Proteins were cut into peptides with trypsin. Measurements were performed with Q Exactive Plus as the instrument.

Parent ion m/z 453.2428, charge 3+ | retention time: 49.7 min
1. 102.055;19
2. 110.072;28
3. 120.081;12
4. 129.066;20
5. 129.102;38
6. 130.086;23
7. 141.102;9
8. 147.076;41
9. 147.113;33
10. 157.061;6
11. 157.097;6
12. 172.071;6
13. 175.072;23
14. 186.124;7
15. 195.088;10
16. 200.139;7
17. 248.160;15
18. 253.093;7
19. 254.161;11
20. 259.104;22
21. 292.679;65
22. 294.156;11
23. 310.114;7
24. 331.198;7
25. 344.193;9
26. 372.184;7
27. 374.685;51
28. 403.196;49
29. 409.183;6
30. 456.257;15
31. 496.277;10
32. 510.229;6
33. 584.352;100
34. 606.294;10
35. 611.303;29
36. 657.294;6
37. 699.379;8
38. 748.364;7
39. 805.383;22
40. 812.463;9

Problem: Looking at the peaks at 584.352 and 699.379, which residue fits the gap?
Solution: gap=115.027; residue=aspartate (D); residue mass=115.027

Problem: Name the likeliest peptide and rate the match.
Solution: SSSGNILDPRPSK (very strong)

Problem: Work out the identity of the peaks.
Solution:
- 129.102: y1-H2O
- 130.086: y1-NH3
- 147.076: a2
- 147.113: y1
- 157.061: b2-H2O
- 157.097: y3-H2O²⁺
- 172.071: int. GN
- 175.072: b2
- 254.161: int. PR
- 259.104: int. SGN
- 292.679: y5²⁺
- 331.198: y3
- 584.352: y5
- 699.379: y6
- 812.463: y7

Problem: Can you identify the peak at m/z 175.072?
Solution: Peak m/z 175.072 -> b2: the first 2 residues (SS), charge 1+.

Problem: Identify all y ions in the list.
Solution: y1, y3, y5, y6 and y7.

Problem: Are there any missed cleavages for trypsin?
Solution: None.

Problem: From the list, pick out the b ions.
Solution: b2.